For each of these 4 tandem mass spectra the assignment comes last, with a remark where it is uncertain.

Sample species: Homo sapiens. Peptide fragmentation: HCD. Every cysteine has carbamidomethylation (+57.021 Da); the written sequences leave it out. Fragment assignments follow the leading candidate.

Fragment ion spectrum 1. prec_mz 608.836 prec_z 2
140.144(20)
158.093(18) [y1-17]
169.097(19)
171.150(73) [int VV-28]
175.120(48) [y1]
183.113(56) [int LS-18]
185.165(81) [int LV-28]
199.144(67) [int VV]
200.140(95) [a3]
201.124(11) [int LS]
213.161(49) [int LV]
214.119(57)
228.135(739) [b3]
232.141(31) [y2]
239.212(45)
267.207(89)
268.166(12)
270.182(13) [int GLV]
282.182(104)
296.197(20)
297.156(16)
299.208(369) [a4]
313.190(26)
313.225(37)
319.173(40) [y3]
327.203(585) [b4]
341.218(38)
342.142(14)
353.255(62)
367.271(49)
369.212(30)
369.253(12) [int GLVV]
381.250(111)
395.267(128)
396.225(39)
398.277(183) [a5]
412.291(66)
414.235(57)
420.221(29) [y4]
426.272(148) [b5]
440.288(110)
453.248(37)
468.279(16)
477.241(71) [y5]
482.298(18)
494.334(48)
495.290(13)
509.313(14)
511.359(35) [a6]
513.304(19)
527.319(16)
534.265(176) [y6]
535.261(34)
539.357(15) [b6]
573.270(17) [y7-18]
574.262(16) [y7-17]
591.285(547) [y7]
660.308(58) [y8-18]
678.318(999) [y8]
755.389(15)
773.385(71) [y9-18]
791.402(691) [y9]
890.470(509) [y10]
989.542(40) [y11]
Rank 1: GGLVVLSGGGTSGR (confidence 99%)
Modified residues: none
Chemical formula: C50H89N17O18

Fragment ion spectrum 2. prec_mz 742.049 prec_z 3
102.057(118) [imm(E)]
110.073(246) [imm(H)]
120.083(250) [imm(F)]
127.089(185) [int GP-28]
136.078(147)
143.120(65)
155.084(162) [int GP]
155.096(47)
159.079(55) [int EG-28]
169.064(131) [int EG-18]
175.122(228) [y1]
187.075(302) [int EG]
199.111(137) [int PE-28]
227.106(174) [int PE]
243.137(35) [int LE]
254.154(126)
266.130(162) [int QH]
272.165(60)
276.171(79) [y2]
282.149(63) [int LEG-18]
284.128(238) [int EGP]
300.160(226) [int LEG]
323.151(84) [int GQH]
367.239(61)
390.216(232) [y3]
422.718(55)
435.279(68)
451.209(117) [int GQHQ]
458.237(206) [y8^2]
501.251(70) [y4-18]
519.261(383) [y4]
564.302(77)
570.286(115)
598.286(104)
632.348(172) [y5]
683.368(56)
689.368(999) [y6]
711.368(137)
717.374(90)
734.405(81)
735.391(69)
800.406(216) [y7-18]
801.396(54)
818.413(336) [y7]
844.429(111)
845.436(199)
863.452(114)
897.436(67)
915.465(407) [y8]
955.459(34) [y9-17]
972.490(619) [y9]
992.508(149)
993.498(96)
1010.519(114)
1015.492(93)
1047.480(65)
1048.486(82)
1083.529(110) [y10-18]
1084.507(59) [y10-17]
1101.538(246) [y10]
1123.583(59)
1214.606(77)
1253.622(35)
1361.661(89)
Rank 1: KGILGQHQFLEGPEGIENTR via the M+1 peak (confidence 35%); else KGILGQHQ(deam)FLEGPEGIENTR (confidence 35%); else KGILGQ(deam)HQFLEGPEGIENTR (confidence 20%)

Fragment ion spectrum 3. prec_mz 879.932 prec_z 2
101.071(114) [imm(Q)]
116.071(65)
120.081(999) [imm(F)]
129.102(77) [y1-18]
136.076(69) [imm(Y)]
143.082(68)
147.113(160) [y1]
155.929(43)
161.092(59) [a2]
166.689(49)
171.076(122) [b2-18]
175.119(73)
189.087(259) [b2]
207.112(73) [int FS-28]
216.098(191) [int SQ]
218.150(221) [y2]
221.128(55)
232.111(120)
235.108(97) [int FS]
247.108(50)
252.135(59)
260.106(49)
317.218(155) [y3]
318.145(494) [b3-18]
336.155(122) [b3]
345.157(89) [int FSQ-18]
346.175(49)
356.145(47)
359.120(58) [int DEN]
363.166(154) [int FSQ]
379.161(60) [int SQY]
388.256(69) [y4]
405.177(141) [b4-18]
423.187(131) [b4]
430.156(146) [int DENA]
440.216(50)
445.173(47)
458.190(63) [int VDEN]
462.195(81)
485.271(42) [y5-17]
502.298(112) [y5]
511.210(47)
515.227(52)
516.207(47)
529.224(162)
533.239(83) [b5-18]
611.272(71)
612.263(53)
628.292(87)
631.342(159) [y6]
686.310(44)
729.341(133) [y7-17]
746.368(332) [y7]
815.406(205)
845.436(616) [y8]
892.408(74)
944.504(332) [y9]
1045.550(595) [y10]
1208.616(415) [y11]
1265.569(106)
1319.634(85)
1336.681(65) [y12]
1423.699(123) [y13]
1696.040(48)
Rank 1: STFSQYTVVDENAVAK (confidence 99%)
Modified residues: none
Chemical formula: C77H119N19O28

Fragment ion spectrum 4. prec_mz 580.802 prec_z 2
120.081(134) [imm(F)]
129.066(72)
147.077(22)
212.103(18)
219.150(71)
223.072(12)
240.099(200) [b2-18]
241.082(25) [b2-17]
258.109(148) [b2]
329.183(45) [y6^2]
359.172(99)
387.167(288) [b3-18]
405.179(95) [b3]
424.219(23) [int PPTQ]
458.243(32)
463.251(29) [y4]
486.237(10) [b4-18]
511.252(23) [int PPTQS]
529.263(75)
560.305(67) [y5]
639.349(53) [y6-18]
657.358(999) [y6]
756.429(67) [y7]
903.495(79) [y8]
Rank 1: Q(deam)QFVPPTQSK (confidence 50%); else QQ(deam)FVPPTQSK (confidence 45%)